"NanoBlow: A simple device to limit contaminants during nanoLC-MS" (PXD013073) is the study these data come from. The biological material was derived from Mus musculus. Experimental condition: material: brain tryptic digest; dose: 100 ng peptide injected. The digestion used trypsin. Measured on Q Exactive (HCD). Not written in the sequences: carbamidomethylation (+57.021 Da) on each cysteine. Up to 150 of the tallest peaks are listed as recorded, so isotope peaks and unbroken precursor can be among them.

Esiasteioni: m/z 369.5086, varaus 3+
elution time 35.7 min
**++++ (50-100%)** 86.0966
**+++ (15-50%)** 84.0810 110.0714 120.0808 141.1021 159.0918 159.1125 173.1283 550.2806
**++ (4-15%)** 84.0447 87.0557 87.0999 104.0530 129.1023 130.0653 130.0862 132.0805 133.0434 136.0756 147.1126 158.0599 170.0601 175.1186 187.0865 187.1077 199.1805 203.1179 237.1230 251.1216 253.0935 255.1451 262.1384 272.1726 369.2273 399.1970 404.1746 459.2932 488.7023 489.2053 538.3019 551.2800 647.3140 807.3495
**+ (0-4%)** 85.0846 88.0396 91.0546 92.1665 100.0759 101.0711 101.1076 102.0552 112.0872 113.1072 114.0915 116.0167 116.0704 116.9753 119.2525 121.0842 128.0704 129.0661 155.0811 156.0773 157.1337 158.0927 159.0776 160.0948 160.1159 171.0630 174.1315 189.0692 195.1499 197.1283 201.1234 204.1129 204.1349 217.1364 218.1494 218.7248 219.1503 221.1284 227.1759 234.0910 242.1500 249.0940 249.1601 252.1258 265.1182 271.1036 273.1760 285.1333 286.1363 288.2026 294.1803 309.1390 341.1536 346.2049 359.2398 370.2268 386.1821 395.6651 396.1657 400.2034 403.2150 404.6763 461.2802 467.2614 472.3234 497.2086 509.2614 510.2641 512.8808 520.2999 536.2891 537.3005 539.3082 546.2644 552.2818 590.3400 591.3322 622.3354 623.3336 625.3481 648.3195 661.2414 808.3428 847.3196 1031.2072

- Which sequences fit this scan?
  1. LWCTFHDK (prob. 0.99)

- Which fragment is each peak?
  84.0810  Imm-K-NH3
85.0846  Imm-K-NH3 M+1
86.0966  Imm-L/I
87.0999  Imm-L/I M+1
88.0396  Imm-D
101.1076  Imm-K
110.0714  Imm-H
120.0808  Imm-F
121.0842  Imm-F M+1
129.1023  y1-H2O
130.0862  y1-NH3
133.0434  Imm-C(cam)
147.1126  y1
159.0918  Imm-W
160.0948  Imm-W M+1
253.0935  internal HD
262.1384  y2
265.1182  y4-NH3 2+
272.1726  a2
273.1760  a2 M+1
285.1333  internal FH
386.1821  internal TFH
395.6651  y6-NH3 2+
396.1657  y6-NH3 2+ M+1
399.1970  y3
400.2034  y3 M+1
404.1746  y6 2+
404.6763  y6 2+ M+1
488.7023  y7-NH3 2+
489.2053  y7-NH3 2+ M+1
497.2086  y7 2+
546.2644  y4
647.3140  y5
648.3195  y5 M+1
807.3495  y6

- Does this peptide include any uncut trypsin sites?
  Zero.

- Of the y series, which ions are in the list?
  y1, y2, y3, y4, y5, y6 and y7.